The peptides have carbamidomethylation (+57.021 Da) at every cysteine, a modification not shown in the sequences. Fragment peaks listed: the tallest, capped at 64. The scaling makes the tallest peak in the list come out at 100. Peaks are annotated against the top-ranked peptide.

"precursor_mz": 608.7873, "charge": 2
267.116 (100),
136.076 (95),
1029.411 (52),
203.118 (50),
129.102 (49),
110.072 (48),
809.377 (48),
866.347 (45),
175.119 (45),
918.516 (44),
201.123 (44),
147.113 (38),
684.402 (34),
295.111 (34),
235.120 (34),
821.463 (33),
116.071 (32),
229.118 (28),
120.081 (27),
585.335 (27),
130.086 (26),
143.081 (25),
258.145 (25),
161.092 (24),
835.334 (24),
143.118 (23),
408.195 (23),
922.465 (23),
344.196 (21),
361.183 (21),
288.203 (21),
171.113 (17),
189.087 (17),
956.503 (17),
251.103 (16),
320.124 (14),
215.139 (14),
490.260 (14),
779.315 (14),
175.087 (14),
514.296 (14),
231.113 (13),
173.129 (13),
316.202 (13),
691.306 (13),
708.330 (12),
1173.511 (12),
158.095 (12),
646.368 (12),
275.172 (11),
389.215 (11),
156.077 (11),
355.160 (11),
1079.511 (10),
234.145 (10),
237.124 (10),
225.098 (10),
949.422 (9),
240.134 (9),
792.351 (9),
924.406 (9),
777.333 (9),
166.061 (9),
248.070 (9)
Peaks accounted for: [(147.113, "y1"), (275.172, "y2"), (389.215, "y3"), (490.260, "y4"), (708.330, "y5"), (809.377, "y6"), (922.465, "y7"), (295.111, "b2"), (408.195, "b3"), (129.102, "y1-H2O"), (130.086, "y1-NH3"), (258.145, "y2-NH3"), (237.124, "y4-NH3^2+"), (691.306, "y5-NH3"), (792.351, "y6-NH3"), (231.113, "b2-CH4SO"), (344.196, "b3-CH4SO"), (267.116, "a2"), (120.081, "imm(F)")]
Plausible peptides:
  M(ox)FITW(diox)TNQK | 0.90
Theoretical neutral mass: 1215.5594 Da | Precursor mass error: +0.5 ppm | Share of listed intensity explained: 33% | Bonds covered: 7 of 8 | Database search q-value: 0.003 | Order not shown by the fragments: M1-F2

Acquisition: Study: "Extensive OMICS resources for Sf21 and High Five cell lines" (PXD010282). Species listed for the study: Spodoptera frugiperda and Trichoplusia ni. Recorded for this sample: strain: Sf21; material: cells; extract: tryptic peptides, high pH reversed-phase prefractionated; method: MaxQuant Andromeda peak list, HCD FTMS. Digestion was done with trypsin. Charge deconvolution was applied to those fragments whose charge was readable.